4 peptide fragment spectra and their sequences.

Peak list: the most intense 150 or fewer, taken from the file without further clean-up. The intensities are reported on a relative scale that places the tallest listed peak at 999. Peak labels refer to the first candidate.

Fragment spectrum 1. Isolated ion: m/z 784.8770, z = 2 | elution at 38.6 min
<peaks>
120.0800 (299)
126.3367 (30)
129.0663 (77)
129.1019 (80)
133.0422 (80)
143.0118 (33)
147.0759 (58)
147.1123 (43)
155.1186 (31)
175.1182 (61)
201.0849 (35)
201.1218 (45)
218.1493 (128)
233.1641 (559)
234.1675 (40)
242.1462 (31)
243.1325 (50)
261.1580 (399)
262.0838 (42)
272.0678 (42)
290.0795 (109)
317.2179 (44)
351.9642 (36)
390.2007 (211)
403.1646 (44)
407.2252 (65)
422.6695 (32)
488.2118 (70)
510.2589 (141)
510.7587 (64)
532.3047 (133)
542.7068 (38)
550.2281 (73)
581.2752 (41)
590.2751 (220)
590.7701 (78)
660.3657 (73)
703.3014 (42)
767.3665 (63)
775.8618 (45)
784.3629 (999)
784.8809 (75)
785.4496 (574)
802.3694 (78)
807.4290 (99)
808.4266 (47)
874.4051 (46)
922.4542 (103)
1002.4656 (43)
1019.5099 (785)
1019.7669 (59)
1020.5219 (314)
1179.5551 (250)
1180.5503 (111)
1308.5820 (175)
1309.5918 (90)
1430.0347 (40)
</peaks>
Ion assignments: y1 +K 147.11 | y2 +A 218.15 | y3 +V 317.22 | y5 +SQ 532.30 | y6 +Q 660.37 | y7 +F 807.43 | y8 +D 922.45 | y9 +P 1019.51 | y9(2+) 510.26 | y10 +C(cam) 1179.56 | y10(2+) 590.28 | y11 +E 1308.58 | b2 +FL 261.16 | b3 +E 390.20 | b4 +C(cam) 550.23 | y1-H2O 129.10 | y2-NH3 201.12 | y10-H2O(2+) 581.28 | a2 233.16 | precursor-H2O(2+) 775.86 | internal-LE 243.13 | internal-EC(cam)-CO 262.08 | internal-EC(cam)-H2O 272.07 | internal-EC(cam) 290.08 | internal-LEC(cam) 403.16 | internal-PDFQ 488.21 | internal-PDFQSQ 703.30 | imm. F 120.08 | imm. C(cam) 133.04 | a2+i 234.17 | y9(2+)+i 510.76 | y7+i 808.43 | y9+i 1020.52 | y10+i 1180.55 | y11+i 1309.59
Call: FLEC(cam)PDFQSQVAK
ID confidence: almost certain
PTMs: carbamidomethylation on C4

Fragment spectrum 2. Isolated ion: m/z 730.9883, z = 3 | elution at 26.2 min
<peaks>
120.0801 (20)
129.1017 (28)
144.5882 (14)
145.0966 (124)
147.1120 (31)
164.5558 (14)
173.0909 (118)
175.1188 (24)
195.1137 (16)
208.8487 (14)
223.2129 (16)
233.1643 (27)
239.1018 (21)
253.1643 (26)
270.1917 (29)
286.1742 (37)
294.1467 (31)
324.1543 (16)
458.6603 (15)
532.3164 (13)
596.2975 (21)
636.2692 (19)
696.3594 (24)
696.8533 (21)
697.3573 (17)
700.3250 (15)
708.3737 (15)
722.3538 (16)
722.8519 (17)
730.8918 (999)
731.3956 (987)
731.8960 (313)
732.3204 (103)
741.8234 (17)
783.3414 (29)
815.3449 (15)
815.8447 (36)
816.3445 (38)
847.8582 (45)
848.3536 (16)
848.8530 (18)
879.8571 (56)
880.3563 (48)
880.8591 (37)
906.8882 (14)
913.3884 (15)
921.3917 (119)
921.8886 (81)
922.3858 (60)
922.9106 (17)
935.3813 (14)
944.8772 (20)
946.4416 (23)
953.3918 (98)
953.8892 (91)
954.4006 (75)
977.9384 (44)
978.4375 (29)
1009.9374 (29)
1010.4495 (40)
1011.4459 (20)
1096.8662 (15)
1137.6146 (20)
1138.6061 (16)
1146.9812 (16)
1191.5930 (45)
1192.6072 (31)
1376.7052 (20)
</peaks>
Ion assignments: y1 +K 147.11 | y2 +M(ox) 294.15 | y12(2+) 741.82 | y13(2+) +M(ox) 815.34 | y14(2+) +E 879.86 | y15(2+) +F 953.39 | y16(2+) +I 1009.94 | b2 +TA 173.09 | b3 +I 286.17 | y1-H2O 129.10 | y13-CH4SO(2+) 783.34 | y14-CH4SO(2+) 847.86 | y15-CH4SO(2+) 921.39 | y15-NH3(2+) 944.88 | y16-CH4SO(2+) 977.94 | a2 145.10 | imm. F 120.08 | y14-CH4SO(2+)+i 848.35 | y14-CH4SO(2+)+2i 848.85 | y14(2+)+i 880.36 | y14(2+)+2i 880.86 | y15-CH4SO(2+)+i 921.89 | y15-CH4SO(2+)+2i 922.39 | y15(2+)+i 953.89 | y16-CH4SO(2+)+i 978.44
Call: TAIFEM(ox)EESRNDTEEVM(ox)K
ID confidence: highly likely
PTMs: oxidation on M6 and oxidation on M17

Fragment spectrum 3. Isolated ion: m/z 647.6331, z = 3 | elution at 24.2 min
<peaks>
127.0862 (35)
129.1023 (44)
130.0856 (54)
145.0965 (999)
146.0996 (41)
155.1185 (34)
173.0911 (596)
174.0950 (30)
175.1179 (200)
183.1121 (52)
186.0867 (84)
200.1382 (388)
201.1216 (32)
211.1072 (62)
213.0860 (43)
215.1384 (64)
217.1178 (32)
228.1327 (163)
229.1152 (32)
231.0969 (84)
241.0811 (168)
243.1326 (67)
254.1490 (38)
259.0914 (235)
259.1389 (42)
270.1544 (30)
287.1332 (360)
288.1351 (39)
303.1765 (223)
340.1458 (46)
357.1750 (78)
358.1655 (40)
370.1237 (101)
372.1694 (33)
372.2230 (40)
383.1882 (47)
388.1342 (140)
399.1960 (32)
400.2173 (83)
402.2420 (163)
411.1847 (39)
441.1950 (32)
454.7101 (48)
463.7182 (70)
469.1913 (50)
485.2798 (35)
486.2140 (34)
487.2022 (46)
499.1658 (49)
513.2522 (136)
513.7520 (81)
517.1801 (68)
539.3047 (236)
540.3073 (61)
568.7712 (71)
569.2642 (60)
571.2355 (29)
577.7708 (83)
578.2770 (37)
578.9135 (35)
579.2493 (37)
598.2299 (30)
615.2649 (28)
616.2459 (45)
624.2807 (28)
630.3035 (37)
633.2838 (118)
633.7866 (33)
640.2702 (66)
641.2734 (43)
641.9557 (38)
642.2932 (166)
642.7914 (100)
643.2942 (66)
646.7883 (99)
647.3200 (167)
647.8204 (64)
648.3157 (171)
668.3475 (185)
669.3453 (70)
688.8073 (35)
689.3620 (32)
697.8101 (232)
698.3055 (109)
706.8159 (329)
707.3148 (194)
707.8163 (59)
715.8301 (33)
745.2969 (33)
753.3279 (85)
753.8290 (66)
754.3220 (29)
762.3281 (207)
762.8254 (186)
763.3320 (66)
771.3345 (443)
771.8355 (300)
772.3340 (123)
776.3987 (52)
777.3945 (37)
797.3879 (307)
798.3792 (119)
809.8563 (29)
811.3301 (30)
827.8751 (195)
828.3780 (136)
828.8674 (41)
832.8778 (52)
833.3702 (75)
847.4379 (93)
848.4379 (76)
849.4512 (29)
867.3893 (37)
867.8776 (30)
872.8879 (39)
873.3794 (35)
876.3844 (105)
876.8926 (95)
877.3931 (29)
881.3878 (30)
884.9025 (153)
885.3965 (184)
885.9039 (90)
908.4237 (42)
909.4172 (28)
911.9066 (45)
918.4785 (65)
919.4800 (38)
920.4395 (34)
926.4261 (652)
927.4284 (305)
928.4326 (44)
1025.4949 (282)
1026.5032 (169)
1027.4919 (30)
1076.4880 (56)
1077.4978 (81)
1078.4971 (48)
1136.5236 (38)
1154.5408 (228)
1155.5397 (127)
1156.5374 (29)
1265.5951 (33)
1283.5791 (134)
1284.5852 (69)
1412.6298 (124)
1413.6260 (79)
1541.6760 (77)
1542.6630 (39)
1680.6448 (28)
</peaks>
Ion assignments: y1 +R 175.12 | y2 +Q 303.18 | y3 +V 402.24 | y4 +H 539.30 | y4(2+) 270.15 | y5 +E 668.35 | y6 +E 797.39 | y6(2+) 399.20 | y7 +E 926.43 | y7(2+) 463.72 | y8 +V 1025.49 | y8(2+) 513.25 | y9 +E 1154.54 | y9(2+) 577.77 | y10 +E 1283.58 | y10(2+) 642.29 | y11 +E 1412.63 | y11(2+) 706.82 | y12 +E 1541.68 | y12(2+) 771.33 | y13(2+) +L 827.88 | y14(2+) +N 884.90 | b2 +TA 173.09 | b3 +N 287.13 | b4 +L 400.22 | y7-H2O 908.42 | y7-H2O(2+) 454.71 | y9-H2O 1136.52 | y9-H2O(2+) 568.77 | y9-NH3(2+) 569.26 | y10-H2O(2+) 633.28 | y11-H2O(2+) 697.81 | y12-H2O(2+) 762.33 | y14-NH3(2+) 876.38 | y15-NH3(2+) 911.91 | b4-NH3 383.19 | a2 145.10 | a3 259.14 | a4 372.22 | precursor-NH3(3+) 641.96 | internal-AN 186.09 | internal-NL-CO 200.14 | internal-EV-CO 201.12 | internal-EV-H2O 211.11 | internal-LE-CO 215.14 | internal-NL 228.13 | internal-EV 229.12 | internal-EE-CO 231.10 | internal-EE-H2O 241.08 | internal-LE 243.13 | internal-EE 259.09 | internal-NLE 357.18 | internal-EEE-H2O 370.12 | internal-EEE 388.13 | internal-NLEE 486.21 | internal-EEEV 487.20 | a2+i 146.10 | b2+i 174.10 | b3+i 288.14 | y8(2+)+i 513.75 | y4+i 540.31 | y9(2+)+i 578.28 | y10-H2O(2+)+i 633.79 | y10(2+)+i 642.79 | y10(2+)+2i 643.29 | y5+i 669.35 | y11-H2O(2+)+i 698.31 | y11(2+)+i 707.31 | y11(2+)+2i 707.82 | y12-H2O(2+)+i 762.83 | y12-H2O(2+)+2i 763.33 | y12(2+)+i 771.84 | y12(2+)+2i 772.33 | y13(2+)+i 828.38 | y14-NH3(2+)+i 876.89 | y14-NH3(2+)+2i 877.39 | y14(2+)+i 885.40 | y14(2+)+2i 885.90 | y7+i 927.43 | y7+2i 928.43 | y8+i 1026.50 | y9+i 1155.54 | y9+2i 1156.54 | y10+i 1284.59 | y11+i 1413.63
Call: TANLEEEEVEEEHVQR
ID confidence: almost certain
PTMs: none

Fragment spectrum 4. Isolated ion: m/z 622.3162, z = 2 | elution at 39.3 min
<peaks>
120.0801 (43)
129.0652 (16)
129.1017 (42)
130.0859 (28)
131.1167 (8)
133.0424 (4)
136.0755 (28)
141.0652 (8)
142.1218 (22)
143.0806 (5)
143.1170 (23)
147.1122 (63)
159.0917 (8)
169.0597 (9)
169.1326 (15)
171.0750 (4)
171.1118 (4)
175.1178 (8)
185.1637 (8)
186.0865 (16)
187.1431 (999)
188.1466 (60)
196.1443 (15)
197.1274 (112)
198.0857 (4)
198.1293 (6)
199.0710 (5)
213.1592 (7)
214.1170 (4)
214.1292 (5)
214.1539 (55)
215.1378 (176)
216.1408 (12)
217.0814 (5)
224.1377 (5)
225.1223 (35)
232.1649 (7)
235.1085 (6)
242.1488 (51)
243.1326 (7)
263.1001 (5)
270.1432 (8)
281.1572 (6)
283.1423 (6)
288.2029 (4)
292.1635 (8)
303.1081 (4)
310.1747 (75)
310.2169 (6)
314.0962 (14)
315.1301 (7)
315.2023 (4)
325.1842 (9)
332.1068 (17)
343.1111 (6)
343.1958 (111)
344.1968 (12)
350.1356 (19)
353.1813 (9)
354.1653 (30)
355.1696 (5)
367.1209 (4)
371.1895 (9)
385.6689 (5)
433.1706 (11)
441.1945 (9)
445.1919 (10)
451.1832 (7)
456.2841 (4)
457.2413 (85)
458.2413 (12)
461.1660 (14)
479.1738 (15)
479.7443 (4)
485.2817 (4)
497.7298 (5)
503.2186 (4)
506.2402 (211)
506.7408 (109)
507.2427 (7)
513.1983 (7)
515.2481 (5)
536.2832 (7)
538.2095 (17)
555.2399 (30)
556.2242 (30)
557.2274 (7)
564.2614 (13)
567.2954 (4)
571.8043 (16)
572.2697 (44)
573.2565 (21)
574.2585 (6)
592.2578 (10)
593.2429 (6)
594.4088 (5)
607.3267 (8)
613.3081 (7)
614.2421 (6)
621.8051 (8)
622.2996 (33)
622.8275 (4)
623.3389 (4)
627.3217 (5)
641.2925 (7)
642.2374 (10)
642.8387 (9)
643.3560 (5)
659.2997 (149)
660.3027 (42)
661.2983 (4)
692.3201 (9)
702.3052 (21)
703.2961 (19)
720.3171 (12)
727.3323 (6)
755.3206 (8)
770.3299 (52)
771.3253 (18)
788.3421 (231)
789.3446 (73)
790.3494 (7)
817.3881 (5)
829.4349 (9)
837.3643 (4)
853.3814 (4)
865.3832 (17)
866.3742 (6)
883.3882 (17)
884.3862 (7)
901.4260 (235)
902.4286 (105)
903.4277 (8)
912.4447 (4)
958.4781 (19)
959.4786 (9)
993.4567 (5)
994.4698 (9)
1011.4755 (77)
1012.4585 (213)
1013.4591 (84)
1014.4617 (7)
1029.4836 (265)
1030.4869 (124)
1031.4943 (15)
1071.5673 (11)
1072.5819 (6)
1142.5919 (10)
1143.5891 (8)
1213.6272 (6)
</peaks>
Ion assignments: y1 +K 147.11 | y2 +Y 310.17 | y3 +F 457.24 | y4 +D 572.27 | y5 +S 659.30 | y6 +E 788.34 | y7 +I 901.43 | y8 +Q 1029.48 | y8(2+) 515.25 | b2 +TI 215.14 | b3 +Q 343.20 | b4 +I 456.28 | y1-H2O 129.10 | y1-NH3 130.09 | y2-H2O 292.16 | y4-NH3 555.24 | y5-H2O 641.29 | y6-H2O 770.33 | y6-H2O(2+) 385.67 | y8-H2O 1011.48 | y8-NH3 1012.46 | y8-H2O(2+) 506.24 | b2-H2O 197.13 | b3-H2O 325.18 | a2 187.14 | a3 315.20 | precursor-H2O(2+) 613.31 | internal-ES-H2O 199.07 | internal-IQ-CO 214.15 | internal-ES 217.08 | internal-IE-H2O 225.12 | internal-DF-CO 235.11 | internal-IQ 242.15 | internal-IE 243.13 | internal-DF 263.10 | internal-ESD-H2O 314.10 | internal-ESD 332.11 | internal-SDF 350.14 | internal-QIE-H2O 353.18 | internal-QIE 371.19 | internal-IESD 445.19 | internal-ESDF 479.17 | internal-SDFY 513.20 | imm. F 120.08 | imm. Y 136.08 | a2+i 188.15 | b2-H2O+i 198.13 | b2+i 216.14 | b3+i 344.20 | y3+i 458.24 | y8-H2O(2+)+i 506.74 | y8-H2O(2+)+2i 507.24 | y5+i 660.30 | y6+i 789.34 | y6+2i 790.35 | y7+i 902.43 | y7+2i 903.43 | y8-NH3+i 1013.46 | y8-NH3+2i 1014.46 | y8+i 1030.49 | y8+2i 1031.49
Call: TIQIESDFYK
ID confidence: almost certain
PTMs: none

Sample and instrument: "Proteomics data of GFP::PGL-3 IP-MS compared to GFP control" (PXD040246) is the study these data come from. Sample source (organism): Caenorhabditis elegans. Experimental condition: material: embryos; treatment: heat stress (26 °C); extract: GFP-Trap immunoprecipitation. The digesting enzyme was trypsin. These are HCD spectra acquired on Orbitrap Exploris 480.